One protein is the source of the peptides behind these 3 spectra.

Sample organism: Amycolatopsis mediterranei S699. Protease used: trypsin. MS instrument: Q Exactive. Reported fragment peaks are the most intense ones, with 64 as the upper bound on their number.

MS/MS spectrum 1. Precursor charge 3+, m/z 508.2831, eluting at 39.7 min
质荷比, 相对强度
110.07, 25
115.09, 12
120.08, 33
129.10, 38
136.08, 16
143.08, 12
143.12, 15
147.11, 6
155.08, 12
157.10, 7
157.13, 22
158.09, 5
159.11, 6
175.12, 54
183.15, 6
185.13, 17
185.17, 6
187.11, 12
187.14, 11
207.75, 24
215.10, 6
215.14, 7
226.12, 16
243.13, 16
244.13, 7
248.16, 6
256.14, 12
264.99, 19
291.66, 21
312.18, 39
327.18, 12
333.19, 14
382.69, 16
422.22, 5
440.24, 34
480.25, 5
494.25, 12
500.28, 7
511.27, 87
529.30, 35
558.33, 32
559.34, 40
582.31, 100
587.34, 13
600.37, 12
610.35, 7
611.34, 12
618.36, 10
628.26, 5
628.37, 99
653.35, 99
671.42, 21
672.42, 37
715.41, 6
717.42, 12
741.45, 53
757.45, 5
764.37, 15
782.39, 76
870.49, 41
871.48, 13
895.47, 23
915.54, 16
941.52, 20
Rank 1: KGLTEVLEAAAQHR
How sure: secure, 99%
What each peak is:
110.07  immonium H
115.09  internal-AA-28
143.08  internal-AA
158.09  y1-17
175.12  y1
187.14  internal-LT-28
215.14  internal-LT
243.13  internal-LE
256.14  y4^2+
291.66  y5^2+
312.18  y2
327.18  y6^2+
382.69  y7-18^2+
422.22  y3-18
440.24  y3
494.25  y4-17
511.27  y4
529.30  b5
582.31  y5
600.37  a6
610.35  b6-18
611.34  b6-17
628.37  b6
653.35  y6
741.45  b7
782.39  y7
870.49  b8
895.47  y8
941.52  b9

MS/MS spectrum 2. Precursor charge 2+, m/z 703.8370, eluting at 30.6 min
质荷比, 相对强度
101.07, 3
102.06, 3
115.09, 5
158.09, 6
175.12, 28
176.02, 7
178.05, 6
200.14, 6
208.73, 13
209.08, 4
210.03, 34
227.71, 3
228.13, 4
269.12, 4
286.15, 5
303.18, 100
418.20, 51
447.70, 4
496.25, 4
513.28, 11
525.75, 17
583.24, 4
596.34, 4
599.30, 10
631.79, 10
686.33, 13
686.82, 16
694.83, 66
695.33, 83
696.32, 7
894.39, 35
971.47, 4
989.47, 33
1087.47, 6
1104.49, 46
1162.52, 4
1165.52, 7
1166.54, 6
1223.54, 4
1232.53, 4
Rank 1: QVERPTYDDGAR
How sure: secure, 99%
What each peak is:
101.07  a1
102.06  immonium E
158.09  y1-17
175.12  y1
200.14  a2
228.13  b2
286.15  y3-17
303.18  y3
418.20  y4
447.70  y8^2+
496.25  b4-17
513.28  b4
525.75  y9^2+
694.83  precursor-18^2+
695.33  precursor-18^2+ isotope
894.39  y8
989.47  b8
1087.47  b9-17
1104.49  b9
1162.52  y10-17

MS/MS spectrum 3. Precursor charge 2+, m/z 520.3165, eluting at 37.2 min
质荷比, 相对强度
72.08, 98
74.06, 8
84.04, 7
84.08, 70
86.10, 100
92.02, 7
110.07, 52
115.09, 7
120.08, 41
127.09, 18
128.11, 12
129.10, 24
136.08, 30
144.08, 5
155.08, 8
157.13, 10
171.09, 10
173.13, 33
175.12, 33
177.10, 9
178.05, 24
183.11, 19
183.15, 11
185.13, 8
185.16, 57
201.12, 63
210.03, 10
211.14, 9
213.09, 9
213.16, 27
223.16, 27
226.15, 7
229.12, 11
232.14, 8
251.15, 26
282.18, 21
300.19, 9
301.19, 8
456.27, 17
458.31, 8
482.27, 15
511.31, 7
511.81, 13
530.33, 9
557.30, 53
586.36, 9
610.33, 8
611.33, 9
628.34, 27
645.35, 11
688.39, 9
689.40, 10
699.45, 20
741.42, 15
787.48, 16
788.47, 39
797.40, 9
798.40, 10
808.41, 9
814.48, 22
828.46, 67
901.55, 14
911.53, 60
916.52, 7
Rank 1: KPDLQGLLR
How sure: secure, 99%
What each peak is:
84.04  immonium Q-17
84.08  immonium K-17
86.10  immonium L/I
175.12  y1
226.15  b2
456.27  y8^2+
458.31  y4
511.31  precursor-18^2+
511.81  precursor-17^2+
586.36  y5
699.45  y6
814.48  y7
911.53  y8
Likely also present: VLSLAPGEVR (2+, m/z 520.81): b2 213.16, b3 300.19, y5 557.30, y6 628.34, y7 741.42, y8 828.46

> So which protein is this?
2-oxoglutarate ferredoxin oxidoreductase subunit beta (RAM_02770, A0A9R0NR44).

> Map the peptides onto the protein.
KGLTEVLEAAAQHR (197-210), QVERPTYDDGAR (316-327), KPDLQGLLR (338-346).

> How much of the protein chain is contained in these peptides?
35 of 354 residues; coverage 10%.